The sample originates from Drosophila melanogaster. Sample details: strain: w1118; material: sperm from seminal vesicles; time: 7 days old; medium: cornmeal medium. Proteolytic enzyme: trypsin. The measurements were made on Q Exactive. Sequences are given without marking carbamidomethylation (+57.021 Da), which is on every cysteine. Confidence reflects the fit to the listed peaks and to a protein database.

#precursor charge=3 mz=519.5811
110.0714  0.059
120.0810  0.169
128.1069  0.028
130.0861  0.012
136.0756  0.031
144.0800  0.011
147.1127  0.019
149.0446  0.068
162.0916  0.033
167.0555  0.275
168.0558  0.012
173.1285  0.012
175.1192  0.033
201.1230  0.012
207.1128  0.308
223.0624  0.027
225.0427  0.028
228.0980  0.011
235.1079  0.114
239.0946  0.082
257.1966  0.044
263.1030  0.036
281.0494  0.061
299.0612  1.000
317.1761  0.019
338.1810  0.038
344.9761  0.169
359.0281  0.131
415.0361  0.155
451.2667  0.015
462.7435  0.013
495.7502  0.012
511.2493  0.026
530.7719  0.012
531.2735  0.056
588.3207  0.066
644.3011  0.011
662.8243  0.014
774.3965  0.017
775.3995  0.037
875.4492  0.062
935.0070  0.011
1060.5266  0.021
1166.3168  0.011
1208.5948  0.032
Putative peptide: SFDFGQTWHIYR (confidence 99%)
Intensity explained: 28%
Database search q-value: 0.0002
Source protein: Laminin subunit beta-1 (LanB1, P11046)
Protein's organism: Drosophila melanogaster
Peak identities: Imm-H = 110.0714; Imm-F = 120.0810; Imm-Y = 136.0756; y1 = 175.1192; a2 = 207.1128; b2 = 235.1079; y2 = 338.1810; y3 = 451.2667; y8(2+) = 530.7719; y4 = 588.3207; y5 = 774.3965; y6 = 875.4492; y8 = 1060.5266